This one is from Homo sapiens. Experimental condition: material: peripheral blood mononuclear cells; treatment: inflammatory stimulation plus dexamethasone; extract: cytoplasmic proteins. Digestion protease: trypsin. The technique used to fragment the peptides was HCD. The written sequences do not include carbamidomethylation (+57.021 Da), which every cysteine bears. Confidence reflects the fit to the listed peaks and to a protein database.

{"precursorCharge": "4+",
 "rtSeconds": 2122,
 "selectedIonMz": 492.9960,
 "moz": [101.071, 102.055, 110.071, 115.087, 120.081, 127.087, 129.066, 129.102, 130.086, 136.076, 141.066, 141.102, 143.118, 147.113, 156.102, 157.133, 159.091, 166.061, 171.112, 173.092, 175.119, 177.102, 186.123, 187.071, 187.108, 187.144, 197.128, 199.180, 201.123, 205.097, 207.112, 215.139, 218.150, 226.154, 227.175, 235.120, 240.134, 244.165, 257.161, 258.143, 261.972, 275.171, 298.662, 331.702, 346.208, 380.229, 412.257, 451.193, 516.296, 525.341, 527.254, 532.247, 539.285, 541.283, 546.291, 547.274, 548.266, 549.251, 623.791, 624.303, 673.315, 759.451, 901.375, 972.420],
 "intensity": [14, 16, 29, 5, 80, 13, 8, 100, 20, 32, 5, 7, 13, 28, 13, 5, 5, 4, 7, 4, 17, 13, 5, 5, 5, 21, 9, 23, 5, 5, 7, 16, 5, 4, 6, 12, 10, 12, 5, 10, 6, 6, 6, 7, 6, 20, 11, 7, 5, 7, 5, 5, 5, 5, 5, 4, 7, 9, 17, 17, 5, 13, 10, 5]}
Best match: SKGFGFVSFERHEDAQK
Confidence: good
Close rivals: none found
Modifications: none
Elemental formula: C88H129N25O27
Explained intensity: 41%
Neutral mass: 1967.955 Da
Peak identities:
| m/z | ion |
|---|---|
| 147.11 | y1 |
| 275.17 | y2 |
| 346.21 | y3 |
| 623.79 | y10 2+ |
| 129.10 | y1-H2O |
| 130.09 | y1-NH3 |
| 257.16 | y2-H2O |
| 258.14 | y2-NH3 |
| 101.07 | imm(Q) |
| 102.06 | imm(E) |
| 110.07 | imm(H) |
| 120.08 | imm(F) |